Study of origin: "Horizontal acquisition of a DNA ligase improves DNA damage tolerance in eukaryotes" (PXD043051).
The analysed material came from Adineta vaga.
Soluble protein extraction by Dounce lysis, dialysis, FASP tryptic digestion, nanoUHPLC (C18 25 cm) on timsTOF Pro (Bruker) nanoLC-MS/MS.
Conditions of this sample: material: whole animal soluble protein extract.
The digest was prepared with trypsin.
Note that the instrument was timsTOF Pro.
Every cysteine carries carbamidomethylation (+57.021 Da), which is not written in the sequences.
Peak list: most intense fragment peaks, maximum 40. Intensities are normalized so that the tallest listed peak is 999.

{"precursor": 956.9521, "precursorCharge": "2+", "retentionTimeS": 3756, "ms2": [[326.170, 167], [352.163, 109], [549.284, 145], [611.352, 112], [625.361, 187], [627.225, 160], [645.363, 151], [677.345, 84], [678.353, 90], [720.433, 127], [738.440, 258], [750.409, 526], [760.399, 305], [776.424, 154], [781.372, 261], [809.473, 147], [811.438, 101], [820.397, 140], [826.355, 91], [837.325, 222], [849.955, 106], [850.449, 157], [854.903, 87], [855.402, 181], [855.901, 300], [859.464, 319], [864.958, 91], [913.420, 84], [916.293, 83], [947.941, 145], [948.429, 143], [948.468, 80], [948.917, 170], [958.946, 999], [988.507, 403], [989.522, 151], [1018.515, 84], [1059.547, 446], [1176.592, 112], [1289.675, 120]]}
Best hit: GFFCDNLAEVDDNLRK
Reliability: 99%
Mods: only the fixed ones
Theoretical neutral mass: 1911.8785 Da
Precursor error: +5.8 ppm
Cleavages seen: 8 of 15
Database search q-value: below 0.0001
Neutral mass: 1911.890 Da
Order taken from the database: G1-F2, C4-D5, N6-L7, D12-K16
Peaks accounted for:
y5+ 645.36
y6+ 760.40
y7+ 859.46
y8+ 988.51
y9+ 1059.55
y13++ 781.37
y14++ 854.90
b3+ 352.16
b5+ 627.23
b7-NH3+ 837.33
parent-H2O++ 947.94
parent-NH3++ 948.43
Probable second peptide in the scan: SVIDPILASNENVSSQIK/2 at m/z 957.51, with b7+ 738.44, b8+ 809.47, y9+ 1018.52, y11+ 1176.59, y12+ 1289.68